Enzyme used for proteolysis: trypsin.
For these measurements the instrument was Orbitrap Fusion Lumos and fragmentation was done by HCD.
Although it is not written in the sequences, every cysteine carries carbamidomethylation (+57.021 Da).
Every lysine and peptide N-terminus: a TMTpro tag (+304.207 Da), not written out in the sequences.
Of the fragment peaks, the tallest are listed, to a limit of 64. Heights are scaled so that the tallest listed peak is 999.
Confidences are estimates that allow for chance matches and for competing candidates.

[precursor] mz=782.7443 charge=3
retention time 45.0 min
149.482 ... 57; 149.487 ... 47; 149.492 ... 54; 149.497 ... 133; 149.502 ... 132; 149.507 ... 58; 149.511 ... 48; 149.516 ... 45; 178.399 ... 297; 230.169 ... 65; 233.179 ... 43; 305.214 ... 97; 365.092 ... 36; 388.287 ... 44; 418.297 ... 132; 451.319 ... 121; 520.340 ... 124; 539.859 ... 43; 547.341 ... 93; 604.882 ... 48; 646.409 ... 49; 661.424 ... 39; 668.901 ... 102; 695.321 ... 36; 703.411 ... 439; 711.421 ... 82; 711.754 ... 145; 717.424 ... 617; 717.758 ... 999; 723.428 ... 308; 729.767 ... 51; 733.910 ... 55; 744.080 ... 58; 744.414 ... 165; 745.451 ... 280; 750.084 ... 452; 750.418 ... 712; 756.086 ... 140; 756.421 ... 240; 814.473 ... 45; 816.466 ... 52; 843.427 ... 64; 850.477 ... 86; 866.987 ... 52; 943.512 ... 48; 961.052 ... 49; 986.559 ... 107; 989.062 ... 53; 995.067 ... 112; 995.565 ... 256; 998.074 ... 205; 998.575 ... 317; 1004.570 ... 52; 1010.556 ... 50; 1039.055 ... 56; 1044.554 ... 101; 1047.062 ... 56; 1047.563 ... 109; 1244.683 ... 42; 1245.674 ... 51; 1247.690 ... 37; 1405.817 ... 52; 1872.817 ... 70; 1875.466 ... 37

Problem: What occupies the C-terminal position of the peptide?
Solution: It is lysine (K).

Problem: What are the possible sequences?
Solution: IEVKEES(+79.97)PQS(+79.97)K
Reliability: near certain, 99%
Alternative assignments: none

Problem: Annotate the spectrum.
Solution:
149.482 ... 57 [unassigned]; 149.487 ... 47 [unassigned]; 149.492 ... 54 [unassigned]; 149.497 ... 133 [unassigned]; 149.502 ... 132 [unassigned]; 149.507 ... 58 [unassigned]; 149.511 ... 48 [unassigned]; 149.516 ... 45 [unassigned]; 178.399 ... 297 [unassigned]; 230.169 ... 65 [unassigned]; 233.179 ... 43 [unassigned]; 305.214 ... 97 [whole tag]; 365.092 ... 36 [unassigned]; 388.287 ... 44 [unassigned]; 418.297 ... 132 [b1]; 451.319 ... 121 [y1]; 520.340 ... 124 [y2-H3PO4]; 539.859 ... 43 [b4++]; 547.341 ... 93 [b2]; 604.882 ... 48 [unassigned]; 646.409 ... 49 [b3]; 661.424 ... 39 [int EVK]; 668.901 ... 102 [b6++]; 695.321 ... 36 [unassigned]; 703.411 ... 439 [b7-H3PO4++]; 711.421 ... 82 [unassigned]; 711.754 ... 145 [unassigned]; 717.424 ... 617 [unassigned]; 717.758 ... 999 [unassigned]; 723.428 ... 308 [unassigned]; 729.767 ... 51 [unassigned]; 733.910 ... 55 [unassigned]; 744.080 ... 58 [unassigned]; 744.414 ... 165 [unassigned]; 745.451 ... 280 [y4-H3PO4]; 750.084 ... 452 [parent-H3PO4+++]; 750.418 ... 712 [parent-H3PO4+++ 13C]; 756.086 ... 140 [unassigned]; 756.421 ... 240 [unassigned]; 814.473 ... 45 [unassigned]; 816.466 ... 52 [unassigned]; 843.427 ... 64 [y4]; 850.477 ... 86 [unassigned]; 866.987 ... 52 [unassigned]; 943.512 ... 48 [unassigned]; 961.052 ... 49 [unassigned]; 986.559 ... 107 [unassigned]; 989.062 ... 53 [unassigned]; 995.067 ... 112 [unassigned]; 995.565 ... 256 [unassigned]; 998.074 ... 205 [unassigned]; 998.575 ... 317 [unassigned]; 1004.570 ... 52 [unassigned]; 1010.556 ... 50 [unassigned]; 1039.055 ... 56 [unassigned]; 1044.554 ... 101 [unassigned]; 1047.062 ... 56 [unassigned]; 1047.563 ... 109 [unassigned]; 1244.683 ... 42 [unassigned]; 1245.674 ... 51 [unassigned]; 1247.690 ... 37 [unassigned]; 1405.817 ... 52 [b7-H3PO4]; 1872.817 ... 70 [unassigned]; 1875.466 ... 37 [unassigned]